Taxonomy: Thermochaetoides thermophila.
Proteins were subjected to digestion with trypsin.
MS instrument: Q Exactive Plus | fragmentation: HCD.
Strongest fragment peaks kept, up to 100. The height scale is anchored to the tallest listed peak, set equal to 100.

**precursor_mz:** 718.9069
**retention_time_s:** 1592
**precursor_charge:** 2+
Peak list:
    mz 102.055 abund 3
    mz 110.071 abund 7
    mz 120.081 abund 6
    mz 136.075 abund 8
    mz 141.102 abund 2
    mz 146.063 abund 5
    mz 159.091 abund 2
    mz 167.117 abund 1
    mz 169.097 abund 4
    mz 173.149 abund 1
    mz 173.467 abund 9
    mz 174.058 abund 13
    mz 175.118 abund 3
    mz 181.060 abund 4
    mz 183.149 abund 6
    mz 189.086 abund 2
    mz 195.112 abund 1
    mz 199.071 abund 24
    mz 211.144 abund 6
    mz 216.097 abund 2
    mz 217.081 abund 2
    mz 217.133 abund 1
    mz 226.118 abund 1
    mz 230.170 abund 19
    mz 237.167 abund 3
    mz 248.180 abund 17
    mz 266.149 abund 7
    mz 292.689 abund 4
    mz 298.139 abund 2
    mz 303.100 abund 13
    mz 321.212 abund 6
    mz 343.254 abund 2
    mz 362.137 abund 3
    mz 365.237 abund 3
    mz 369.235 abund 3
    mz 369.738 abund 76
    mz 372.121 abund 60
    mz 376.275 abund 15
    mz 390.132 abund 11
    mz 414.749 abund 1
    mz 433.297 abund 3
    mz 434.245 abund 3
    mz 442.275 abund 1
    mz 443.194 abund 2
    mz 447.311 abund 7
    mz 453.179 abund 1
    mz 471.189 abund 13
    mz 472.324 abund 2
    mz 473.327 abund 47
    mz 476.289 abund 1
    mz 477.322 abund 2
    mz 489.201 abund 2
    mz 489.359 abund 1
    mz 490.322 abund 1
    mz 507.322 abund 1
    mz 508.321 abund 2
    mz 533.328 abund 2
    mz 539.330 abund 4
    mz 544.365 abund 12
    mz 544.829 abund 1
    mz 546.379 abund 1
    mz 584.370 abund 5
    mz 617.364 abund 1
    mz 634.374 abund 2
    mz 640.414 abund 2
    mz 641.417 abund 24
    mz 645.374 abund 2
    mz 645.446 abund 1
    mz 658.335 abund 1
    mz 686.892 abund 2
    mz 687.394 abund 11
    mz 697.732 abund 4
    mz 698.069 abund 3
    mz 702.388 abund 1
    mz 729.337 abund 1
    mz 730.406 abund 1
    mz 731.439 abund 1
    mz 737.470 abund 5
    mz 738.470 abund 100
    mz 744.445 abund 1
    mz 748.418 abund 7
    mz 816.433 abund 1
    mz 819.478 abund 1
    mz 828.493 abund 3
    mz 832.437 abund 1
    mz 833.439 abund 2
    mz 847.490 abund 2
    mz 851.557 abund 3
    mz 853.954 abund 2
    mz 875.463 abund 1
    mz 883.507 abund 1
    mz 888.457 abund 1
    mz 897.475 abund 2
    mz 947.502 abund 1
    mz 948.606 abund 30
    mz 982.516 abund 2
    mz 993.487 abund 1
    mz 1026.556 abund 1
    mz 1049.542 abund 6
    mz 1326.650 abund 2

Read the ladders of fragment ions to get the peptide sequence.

The precursor ion at m/z 718.9069 carries charge 2+, so its neutral mass is 1435.799 Da.

y ladder, starting at 19.018 for water plus a proton, read from the C-terminus:
y1 376.275: +357.257 = K(+229.16)
y2 473.327: +97.052 = P
y3 544.365: +71.038 = A
y4 641.417: +97.052 = P
y5 738.470: +97.053 = P
y6 851.557: +113.087 = L/I
y7 948.606: +97.049 = P
Beyond the last y ion, up to the whole peptide (MH+): 488.20 = a stretch of undetermined residues

Take a proton (1.007) as the start and read the b series from the N-terminus:
b1 174.058: +173.051 = M with the terminal +42.01
b2 303.100: +129.042 = E
b3 390.132: +87.032 = S
b4 489.201: +99.069 = V

The matching sequence is (ac)-MESVPLPPAPK(tmt), which has a calculated mass of 1435.795 Da. Telling L from I takes more than these masses.

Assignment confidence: firm
Assigned peaks: 102.055 imm(E), 141.102 PA-28 internal, 146.063 a1, 167.117 PP-28 internal, 169.097 PA internal, 174.058 b1, 183.149 PL-28 internal, 189.086 ES-28 internal, 195.112 PP internal, 199.071 ES-18 internal, 211.144 PL internal, 217.081 ES internal, 230.170 cleaved tag, 266.149 PPA internal, 303.100 b2, 362.137 a3, 369.738 y5^2, 372.121 b3-18, 376.275 y1, 390.132 b3, 471.189 b4-18, 473.327 y2, 476.289 PLPPA internal, 489.201 b4, 544.365 y3, 641.417 y4, 738.470 y5, 851.557 y6, 948.606 y7